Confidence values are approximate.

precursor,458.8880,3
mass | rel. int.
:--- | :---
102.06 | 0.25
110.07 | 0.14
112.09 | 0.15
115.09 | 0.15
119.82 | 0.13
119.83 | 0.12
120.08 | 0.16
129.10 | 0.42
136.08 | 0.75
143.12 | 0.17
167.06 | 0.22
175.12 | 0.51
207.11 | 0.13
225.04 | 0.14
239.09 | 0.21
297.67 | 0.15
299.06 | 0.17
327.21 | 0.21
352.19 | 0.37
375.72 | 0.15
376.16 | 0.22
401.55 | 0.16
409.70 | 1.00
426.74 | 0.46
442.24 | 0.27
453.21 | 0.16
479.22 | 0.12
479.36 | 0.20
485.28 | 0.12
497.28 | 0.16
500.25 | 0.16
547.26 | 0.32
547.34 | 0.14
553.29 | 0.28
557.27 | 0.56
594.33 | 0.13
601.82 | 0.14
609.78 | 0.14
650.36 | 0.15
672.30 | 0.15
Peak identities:
ion	m/z
y6²⁺	409.70
b5	557.27
y1	175.12
y5²⁺	352.19
y4	547.26
b4	442.24
y2-NH3	376.16
b3	327.21
precursor-NH3³⁺	453.21
b6	672.30
imm R-NH3	112.09
y10²⁺	609.78
Candidates: {"RGLDDDRGPW(+31.99)R": 0.85, "something else": 0.15}
Modified residues: dioxidation on W10
Calculated mass: 1373.6436 Da
Bond coverage: 7 of 10
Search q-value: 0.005
Source protein: Eukaryotic translation initiation factor 3 subunit A (EIF3A, Q14152)
Residues the ladder does not order: G2-L3, G8-W10

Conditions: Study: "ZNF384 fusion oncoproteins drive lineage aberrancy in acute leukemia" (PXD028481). The material is from Homo sapiens. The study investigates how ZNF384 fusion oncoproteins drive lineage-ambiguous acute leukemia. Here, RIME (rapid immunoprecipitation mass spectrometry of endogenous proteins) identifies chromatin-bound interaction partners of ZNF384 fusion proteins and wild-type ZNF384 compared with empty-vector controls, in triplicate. Sample details: extract: RIME chromatin immunoprecipitation. Digestion enzyme: trypsin. For these measurements the instrument was Q Exactive and fragmentation was done by HCD.